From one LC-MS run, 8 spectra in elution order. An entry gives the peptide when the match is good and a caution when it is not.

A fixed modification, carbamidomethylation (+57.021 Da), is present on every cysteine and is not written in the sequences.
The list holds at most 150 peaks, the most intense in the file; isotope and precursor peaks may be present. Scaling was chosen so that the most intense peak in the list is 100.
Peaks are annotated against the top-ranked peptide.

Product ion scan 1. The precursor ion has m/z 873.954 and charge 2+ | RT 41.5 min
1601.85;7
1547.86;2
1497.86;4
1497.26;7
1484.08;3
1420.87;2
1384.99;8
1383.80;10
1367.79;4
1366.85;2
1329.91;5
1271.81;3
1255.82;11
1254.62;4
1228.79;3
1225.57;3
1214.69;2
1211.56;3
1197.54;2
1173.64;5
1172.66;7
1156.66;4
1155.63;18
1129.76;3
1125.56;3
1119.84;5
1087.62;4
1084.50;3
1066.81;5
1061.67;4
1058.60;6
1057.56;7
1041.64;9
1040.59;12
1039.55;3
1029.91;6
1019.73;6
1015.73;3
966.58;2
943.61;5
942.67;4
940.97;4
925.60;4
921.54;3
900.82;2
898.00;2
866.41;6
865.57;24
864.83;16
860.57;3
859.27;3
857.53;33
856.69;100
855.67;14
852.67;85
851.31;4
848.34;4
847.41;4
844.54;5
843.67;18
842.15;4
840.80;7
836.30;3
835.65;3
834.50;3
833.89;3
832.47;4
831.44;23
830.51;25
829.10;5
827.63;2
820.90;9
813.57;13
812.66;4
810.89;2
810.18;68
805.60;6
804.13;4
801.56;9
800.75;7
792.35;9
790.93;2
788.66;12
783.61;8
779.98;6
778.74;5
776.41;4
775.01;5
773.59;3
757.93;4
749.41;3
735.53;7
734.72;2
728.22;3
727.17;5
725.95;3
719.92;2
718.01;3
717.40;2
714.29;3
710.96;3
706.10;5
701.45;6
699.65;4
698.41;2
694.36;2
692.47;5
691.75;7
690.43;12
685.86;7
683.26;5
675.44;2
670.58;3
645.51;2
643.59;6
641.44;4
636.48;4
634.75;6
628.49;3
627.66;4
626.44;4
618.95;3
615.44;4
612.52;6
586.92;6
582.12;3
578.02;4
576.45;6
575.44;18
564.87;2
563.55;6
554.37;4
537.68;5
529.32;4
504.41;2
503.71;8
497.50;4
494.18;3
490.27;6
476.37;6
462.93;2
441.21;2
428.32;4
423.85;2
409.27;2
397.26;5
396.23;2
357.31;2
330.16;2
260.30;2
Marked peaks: [(476.37, "y4"), (575.44, "y5 +V"), (690.43, "y6 +D"), (843.67, "b7"), (942.67, "b8 +V"), (1172.66, "b10 +DD"), (1271.81, "b11 +V"), (925.60, "b8-17"), (1039.55, "b9-18"), (1040.59, "b9-17"), (1155.63, "b10-17"), (1383.80, "b12-17"), (864.83, "precursor-18^2+"), (576.45, "y5 isotope"), (844.54, "b7 isotope"), (1041.64, "b9-17 isotope"), (1156.66, "b10-17 isotope"), (1173.64, "b10 isotope"), (1384.99, "b12-17 isotope")]
Top hit: RINSNSK(+43.01)VDDVELSK
ID confidence: possible
Not ruled out: (+43.01)-RINSNSKVDDVELSK [unlikely]
Same sequence; the site is what is uncertain.
Observed mass: 1745.893 Da

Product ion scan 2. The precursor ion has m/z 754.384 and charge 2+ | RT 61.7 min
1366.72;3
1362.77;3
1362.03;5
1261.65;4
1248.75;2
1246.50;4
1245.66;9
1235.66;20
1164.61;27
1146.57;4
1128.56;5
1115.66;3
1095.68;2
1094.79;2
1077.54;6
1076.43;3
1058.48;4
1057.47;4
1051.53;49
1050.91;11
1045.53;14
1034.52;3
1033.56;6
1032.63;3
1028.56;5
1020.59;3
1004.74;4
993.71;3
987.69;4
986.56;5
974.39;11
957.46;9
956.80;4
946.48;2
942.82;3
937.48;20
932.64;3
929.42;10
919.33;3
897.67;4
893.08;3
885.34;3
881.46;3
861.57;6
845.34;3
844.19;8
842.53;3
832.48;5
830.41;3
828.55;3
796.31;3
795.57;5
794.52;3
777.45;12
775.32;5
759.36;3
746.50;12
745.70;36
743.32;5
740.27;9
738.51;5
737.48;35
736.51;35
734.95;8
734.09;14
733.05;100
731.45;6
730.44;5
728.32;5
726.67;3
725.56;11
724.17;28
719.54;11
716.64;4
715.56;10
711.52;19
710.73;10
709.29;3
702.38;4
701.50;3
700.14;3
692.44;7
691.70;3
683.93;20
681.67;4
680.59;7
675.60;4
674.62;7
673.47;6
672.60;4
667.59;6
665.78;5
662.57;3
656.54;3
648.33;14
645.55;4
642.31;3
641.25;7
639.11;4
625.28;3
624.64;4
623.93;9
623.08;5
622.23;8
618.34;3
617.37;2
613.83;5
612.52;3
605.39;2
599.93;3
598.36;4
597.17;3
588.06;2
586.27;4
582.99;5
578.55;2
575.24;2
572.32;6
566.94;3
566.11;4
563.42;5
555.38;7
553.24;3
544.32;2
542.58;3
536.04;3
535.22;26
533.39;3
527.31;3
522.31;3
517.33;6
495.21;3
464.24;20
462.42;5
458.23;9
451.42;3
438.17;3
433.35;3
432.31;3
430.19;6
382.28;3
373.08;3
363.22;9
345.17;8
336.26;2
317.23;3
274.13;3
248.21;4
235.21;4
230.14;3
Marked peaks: [(432.31, "y4"), (563.42, "y5 +M"), (733.05, "y7 +GL"), (929.42, "y9 +PV"), (986.56, "y10 +G"), (522.31, "b4"), (775.32, "b7 +GPV"), (1076.43, "b10 +GLM"), (648.33, "a6"), (745.70, "precursor-18^2+"), (734.09, "y7 isotope"), (987.69, "y10 isotope")]
Top hit: YTQEGPVGLMGGK(+43.01)K
ID confidence: unlikely
Not ruled out: YTQEGPVGLMGGKK(+43.01) [unlikely]
Same sequence; the site is what is uncertain.
Observed mass: 1506.753 Da

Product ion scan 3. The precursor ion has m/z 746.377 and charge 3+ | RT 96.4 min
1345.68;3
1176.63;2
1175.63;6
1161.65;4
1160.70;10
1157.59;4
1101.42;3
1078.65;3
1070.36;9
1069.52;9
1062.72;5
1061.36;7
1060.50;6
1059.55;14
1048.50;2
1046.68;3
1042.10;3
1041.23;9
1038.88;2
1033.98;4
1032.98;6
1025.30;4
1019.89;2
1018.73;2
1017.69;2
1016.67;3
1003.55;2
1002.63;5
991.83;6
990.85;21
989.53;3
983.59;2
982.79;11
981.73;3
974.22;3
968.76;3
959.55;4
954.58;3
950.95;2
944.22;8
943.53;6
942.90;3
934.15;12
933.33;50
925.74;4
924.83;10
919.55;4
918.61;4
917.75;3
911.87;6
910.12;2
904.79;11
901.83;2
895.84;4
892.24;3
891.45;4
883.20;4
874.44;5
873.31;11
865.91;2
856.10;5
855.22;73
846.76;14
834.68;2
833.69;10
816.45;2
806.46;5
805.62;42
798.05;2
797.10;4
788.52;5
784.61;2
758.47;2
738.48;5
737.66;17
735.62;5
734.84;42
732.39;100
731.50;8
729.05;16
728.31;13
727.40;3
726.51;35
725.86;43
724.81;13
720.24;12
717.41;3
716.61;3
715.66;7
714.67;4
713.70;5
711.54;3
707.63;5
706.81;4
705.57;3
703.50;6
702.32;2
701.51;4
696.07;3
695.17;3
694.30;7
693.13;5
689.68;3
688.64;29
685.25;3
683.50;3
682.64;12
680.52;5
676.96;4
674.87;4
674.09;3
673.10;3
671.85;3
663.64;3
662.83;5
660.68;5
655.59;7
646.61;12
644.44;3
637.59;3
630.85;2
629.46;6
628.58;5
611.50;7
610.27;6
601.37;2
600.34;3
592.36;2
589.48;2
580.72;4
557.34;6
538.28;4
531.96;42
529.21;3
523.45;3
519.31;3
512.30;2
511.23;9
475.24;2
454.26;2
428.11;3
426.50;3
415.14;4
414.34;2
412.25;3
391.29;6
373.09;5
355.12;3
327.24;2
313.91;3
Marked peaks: [(805.62, "y12^2+"), (855.22, "y13^2+ +V"), (904.79, "y14^2+ +V"), (933.33, "y15^2+ +G"), (990.85, "y16^2+ +D"), (1041.23, "y17^2+ +T"), (1069.52, "y18^2+ +G"), (373.09, "b4"), (529.21, "b6 +GV"), (1175.63, "b11"), (511.23, "b6-18"), (512.30, "b6-18 isotope"), (1176.63, "b11 isotope")]
Top hit: VGTDGVVNK(+43.01)FDIRFCQPNK
ID confidence: likely
Observed mass: 2236.109 Da

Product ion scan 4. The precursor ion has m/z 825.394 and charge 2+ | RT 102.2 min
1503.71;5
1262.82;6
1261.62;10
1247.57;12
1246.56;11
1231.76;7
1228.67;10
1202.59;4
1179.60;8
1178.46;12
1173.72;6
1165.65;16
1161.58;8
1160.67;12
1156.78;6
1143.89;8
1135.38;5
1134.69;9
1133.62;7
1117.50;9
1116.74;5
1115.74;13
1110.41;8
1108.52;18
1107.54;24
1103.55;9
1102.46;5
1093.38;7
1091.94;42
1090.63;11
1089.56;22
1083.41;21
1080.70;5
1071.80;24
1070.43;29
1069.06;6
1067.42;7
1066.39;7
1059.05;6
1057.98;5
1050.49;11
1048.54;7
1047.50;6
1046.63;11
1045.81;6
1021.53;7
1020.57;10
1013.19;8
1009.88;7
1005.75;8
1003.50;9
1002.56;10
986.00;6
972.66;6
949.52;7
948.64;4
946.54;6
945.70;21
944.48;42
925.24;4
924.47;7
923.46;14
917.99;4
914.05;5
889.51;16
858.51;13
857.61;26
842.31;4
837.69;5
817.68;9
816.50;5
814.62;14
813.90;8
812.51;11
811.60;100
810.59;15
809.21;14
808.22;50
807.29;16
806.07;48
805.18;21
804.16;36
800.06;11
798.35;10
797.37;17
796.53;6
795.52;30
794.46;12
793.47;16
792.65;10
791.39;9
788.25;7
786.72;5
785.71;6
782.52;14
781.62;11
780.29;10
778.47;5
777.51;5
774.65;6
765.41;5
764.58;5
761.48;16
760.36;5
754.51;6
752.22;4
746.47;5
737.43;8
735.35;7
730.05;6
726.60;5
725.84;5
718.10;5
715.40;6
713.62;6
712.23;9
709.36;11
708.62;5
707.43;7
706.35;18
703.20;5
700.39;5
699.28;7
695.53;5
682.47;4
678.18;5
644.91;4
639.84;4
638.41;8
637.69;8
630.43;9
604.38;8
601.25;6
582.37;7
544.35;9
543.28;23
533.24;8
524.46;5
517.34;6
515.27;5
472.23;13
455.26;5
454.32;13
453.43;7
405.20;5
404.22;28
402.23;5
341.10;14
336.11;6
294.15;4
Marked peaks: [(404.22, "y3 +PCK"), (533.24, "y4 +E"), (604.38, "y5 +A"), (760.36, "y7 +GV"), (944.48, "y9 +SP"), (1107.54, "y10 +Y"), (1178.46, "y11 +A"), (472.23, "b4"), (543.28, "b5 +A"), (706.35, "b6 +Y"), (793.47, "b7 +S"), (1046.63, "b10 +PGV"), (1117.50, "b11 +A"), (1246.56, "b12 +E"), (1503.71, "b14 +PC"), (341.10, "b3-18"), (454.32, "b4-18"), (1228.67, "b12-18"), (765.41, "a7"), (1089.56, "y10-18 or a11"), (405.20, "y3 isotope"), (544.35, "b5 isotope"), (707.43, "b6 isotope"), (1047.50, "b10 isotope"), (1108.52, "y10 isotope"), (1179.60, "y11 isotope")]
Top hit: (+43.01)-DLSLAYSPGVAEPCK
ID confidence: probable
PTMs: carbamylation on the N-terminus | Theoretical neutral mass: 1648.7767 Da | Bond coverage: 9 of 14 | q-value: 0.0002 | Observed mass: 1648.773 Da

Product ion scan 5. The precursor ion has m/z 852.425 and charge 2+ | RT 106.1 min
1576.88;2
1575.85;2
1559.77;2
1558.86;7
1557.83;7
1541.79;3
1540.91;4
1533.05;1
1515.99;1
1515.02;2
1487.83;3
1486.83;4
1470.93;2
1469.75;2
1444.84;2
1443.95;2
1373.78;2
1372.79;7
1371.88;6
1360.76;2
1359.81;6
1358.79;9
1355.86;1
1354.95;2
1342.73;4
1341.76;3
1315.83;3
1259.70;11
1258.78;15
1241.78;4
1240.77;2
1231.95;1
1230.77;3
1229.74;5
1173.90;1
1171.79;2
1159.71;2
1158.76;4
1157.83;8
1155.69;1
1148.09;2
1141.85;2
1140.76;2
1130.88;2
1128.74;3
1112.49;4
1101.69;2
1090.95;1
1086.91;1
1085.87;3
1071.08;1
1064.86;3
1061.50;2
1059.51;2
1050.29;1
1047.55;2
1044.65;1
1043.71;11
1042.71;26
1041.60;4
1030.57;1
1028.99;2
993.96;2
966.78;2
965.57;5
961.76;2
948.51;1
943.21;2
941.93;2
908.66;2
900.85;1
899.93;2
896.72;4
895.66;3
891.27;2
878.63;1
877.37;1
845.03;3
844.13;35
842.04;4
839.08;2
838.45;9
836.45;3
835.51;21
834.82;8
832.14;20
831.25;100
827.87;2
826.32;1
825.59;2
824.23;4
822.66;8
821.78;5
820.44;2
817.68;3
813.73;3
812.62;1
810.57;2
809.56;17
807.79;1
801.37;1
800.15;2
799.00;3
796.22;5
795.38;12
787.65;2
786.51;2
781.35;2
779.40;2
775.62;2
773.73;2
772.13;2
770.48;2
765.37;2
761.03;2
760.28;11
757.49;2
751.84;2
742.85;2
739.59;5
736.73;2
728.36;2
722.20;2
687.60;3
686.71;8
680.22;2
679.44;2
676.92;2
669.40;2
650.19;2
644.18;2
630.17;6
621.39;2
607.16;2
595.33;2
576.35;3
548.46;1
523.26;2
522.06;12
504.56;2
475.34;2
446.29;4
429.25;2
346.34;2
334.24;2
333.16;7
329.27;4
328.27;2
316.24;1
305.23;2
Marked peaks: [(475.34, "y4"), (576.35, "y5 +T"), (739.59, "y6 +Y"), (895.66, "y7 +R"), (1042.71, "y8 +F"), (522.06, "y8^2+"), (1157.83, "y9 +D"), (1258.78, "y10 +T"), (1371.88, "y11 +I"), (686.71, "y11^2+"), (760.28, "y12^2+ +F"), (795.38, "y13^2+ +A"), (809.56, "b7"), (965.57, "b8 +R"), (1128.74, "b9 +Y"), (1229.74, "b10 +T"), (1358.79, "b11 +E"), (1486.83, "b12 +Q"), (1557.83, "b13 +A"), (328.27, "y3-18"), (329.27, "y3-17"), (1140.76, "y9-17"), (1240.77, "y10-18"), (1241.78, "y10-17"), (1341.76, "b11-17"), (1540.91, "b13-17"), (810.57, "b7 isotope"), (1043.71, "y8 isotope"), (1141.85, "y9-17 isotope"), (1158.76, "y9 isotope"), (1230.77, "b10 isotope"), (1259.70, "y10 isotope"), (1359.81, "b11 isotope"), (1372.79, "y11 isotope"), (1487.83, "b12 isotope"), (1541.79, "b13-17 isotope"), (1558.86, "b13 isotope")]
Top hit: (+43.01)-AAFITDFRYTEQAK
ID confidence: probable
PTMs: carbamylation on the N-terminus | Theoretical neutral mass: 1702.8315 Da | Bond coverage: 13 of 13 | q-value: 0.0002 | Observed mass: 1702.835 Da

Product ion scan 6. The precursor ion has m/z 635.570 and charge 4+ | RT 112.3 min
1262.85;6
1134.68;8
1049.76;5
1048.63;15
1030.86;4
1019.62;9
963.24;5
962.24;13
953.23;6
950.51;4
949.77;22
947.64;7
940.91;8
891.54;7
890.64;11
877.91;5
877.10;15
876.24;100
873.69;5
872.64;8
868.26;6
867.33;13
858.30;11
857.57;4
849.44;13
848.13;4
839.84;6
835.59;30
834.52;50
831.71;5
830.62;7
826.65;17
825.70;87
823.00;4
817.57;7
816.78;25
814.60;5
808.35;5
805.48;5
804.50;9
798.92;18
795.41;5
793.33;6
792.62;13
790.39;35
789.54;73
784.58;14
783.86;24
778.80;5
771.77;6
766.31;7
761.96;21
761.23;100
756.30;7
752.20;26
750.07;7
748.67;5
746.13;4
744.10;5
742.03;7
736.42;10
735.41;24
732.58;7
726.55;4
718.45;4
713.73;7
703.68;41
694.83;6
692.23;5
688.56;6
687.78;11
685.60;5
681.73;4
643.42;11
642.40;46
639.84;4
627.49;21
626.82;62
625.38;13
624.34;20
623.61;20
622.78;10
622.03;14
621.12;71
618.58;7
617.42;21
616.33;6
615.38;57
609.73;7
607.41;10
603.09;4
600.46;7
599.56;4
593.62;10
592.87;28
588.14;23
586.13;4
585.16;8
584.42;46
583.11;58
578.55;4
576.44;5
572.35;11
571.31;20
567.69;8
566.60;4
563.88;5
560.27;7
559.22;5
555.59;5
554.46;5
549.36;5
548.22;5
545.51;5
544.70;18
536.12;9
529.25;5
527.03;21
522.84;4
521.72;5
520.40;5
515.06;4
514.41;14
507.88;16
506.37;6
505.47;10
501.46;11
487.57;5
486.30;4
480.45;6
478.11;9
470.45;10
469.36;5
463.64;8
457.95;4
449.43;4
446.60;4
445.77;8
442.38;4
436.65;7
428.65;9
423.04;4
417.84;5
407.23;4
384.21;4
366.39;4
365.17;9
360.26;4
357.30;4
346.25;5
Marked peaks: no assignments
Top hit: no confident match
Observed mass: 2538.251 Da

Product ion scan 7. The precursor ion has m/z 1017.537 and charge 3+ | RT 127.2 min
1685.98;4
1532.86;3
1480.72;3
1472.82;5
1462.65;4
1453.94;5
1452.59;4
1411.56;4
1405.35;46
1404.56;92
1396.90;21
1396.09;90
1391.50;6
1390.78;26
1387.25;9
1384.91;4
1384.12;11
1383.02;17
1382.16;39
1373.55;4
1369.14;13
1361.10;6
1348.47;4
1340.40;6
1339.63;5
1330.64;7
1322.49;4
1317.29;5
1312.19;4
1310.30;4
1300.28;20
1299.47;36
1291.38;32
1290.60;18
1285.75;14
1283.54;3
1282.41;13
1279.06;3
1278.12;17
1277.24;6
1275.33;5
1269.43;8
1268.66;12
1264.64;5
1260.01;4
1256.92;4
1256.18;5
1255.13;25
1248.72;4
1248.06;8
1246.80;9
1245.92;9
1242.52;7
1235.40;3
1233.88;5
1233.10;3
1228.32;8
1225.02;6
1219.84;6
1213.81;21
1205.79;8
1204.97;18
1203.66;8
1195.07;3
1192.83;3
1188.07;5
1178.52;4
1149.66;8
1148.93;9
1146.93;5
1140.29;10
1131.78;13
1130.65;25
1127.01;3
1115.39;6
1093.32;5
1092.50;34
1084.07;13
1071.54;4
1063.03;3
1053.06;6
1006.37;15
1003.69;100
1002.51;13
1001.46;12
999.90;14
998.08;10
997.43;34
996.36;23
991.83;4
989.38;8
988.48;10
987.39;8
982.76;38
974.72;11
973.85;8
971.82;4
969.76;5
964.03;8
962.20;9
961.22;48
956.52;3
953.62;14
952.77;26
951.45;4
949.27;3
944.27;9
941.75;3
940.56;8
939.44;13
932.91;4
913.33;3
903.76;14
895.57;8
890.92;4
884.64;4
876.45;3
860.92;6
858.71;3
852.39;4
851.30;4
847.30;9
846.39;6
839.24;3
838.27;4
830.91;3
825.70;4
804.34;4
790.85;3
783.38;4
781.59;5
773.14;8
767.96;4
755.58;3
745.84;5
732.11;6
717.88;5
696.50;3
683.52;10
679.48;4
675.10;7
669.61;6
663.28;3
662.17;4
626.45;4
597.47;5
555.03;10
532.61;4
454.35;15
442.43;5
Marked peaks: [(454.35, "y4"), (626.45, "y6 +TA"), (1130.65, "y10"), (1472.82, "y13 +NID"), (1685.98, "y15 +NV"), (696.50, "b5"), (555.03, "b9^2+"), (683.52, "b11^2+ +QE"), (847.30, "b14^2+ +NVN"), (903.76, "b15^2+ +I"), (961.22, "b16^2+ +D"), (1092.50, "b18^2+ +DF"), (1148.93, "b19^2+ +L"), (1299.47, "b22^2+ +ETA"), (1404.56, "b24^2+ +PI"), (1131.78, "y10 isotope")]
Top hit: (+43.01)-LRNIRPVSEQENVNIDDFLETAPIPK
ID confidence: unlikely
Observed mass: 3049.589 Da

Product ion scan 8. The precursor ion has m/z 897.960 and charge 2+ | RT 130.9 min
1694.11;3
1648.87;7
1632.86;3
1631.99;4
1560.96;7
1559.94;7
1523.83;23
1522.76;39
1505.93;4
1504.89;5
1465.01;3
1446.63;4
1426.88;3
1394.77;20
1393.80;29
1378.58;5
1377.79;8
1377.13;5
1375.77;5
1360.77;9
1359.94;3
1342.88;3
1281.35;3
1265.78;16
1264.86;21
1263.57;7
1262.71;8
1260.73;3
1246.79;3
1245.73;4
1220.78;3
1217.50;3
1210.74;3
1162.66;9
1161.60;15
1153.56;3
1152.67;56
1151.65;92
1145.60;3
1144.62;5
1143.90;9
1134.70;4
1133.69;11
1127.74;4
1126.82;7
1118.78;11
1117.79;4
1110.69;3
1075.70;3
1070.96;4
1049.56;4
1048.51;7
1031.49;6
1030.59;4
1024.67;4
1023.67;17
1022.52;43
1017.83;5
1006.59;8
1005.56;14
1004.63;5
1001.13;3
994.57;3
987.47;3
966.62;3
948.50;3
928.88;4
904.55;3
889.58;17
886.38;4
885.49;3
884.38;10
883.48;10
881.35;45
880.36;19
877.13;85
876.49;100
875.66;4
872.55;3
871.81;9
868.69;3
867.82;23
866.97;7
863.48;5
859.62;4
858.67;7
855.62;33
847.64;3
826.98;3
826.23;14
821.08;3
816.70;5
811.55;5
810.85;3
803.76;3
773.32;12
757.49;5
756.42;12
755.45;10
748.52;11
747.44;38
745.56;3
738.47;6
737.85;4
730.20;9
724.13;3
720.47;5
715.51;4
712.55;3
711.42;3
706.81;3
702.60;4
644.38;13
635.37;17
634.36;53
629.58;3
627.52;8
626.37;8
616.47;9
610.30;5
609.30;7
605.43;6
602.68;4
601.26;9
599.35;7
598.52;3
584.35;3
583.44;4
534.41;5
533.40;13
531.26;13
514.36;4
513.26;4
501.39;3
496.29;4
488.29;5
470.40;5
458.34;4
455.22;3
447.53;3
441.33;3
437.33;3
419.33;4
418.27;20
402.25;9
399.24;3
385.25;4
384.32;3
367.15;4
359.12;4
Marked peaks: [(418.27, "y4"), (533.40, "y5 +D"), (634.36, "y6 +T"), (747.44, "y7 +L"), (1022.52, "y9 +QF"), (1151.65, "y10 +E"), (1264.86, "y11 +I"), (1393.80, "y12 +E"), (1522.76, "y13 +E"), (402.25, "b3 +TK(+43.01)E"), (531.26, "b4 +E"), (644.38, "b5 +I"), (773.32, "b6 +E"), (1048.51, "b8 +QF"), (1161.60, "b9 +L"), (1262.71, "b10 +T"), (1377.79, "b11 +D"), (1648.87, "b14 +SLA"), (1004.63, "y9-18"), (1005.56, "y9-17"), (1375.77, "y12-18"), (385.25, "b3-17"), (513.26, "b4-18"), (626.37, "b5-18"), (755.45, "b6-18"), (756.42, "b6-17"), (883.48, "b7-18"), (1030.59, "b8-18"), (1031.49, "b8-17"), (1144.62, "b9-17"), (1446.63, "b12-18"), (1133.69, "y10-18 or a9"), (419.33, "y4 isotope"), (534.41, "y5 isotope"), (635.37, "y6 isotope"), (748.52, "y7 isotope"), (757.49, "b6-17 isotope"), (1006.59, "y9-17 isotope"), (1023.67, "y9 isotope"), (1049.56, "b8 isotope"), (1145.60, "b9-17 isotope"), (1152.67, "y10 isotope"), (1162.66, "b9 isotope"), (1263.57, "b10 isotope"), (1265.78, "y11 isotope"), (1394.77, "y12 isotope"), (1523.83, "y13 isotope")]
Top hit: TK(+43.01)EEIEQFLTDSLAK
ID confidence: possible
Not ruled out: (+43.01)-TKEEIEQFLTDSLAK [unlikely]
Same sequence; the site is what is uncertain.
Observed mass: 1793.905 Da

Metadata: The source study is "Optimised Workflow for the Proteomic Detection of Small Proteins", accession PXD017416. organism=Bacillus subtilis subsp. subtilis str. 168. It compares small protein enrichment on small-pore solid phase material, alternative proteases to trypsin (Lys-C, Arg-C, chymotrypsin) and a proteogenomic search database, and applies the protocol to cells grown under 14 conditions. Recorded for this sample: strain: 168 trp+; material: cells; extract: Lys-C digest; method: LTQ Orbitrap Elite, CID. Cleaved with trypsin. Peptide fragmentation: CID. Expect fragment mass errors of up to 0.5 m/z.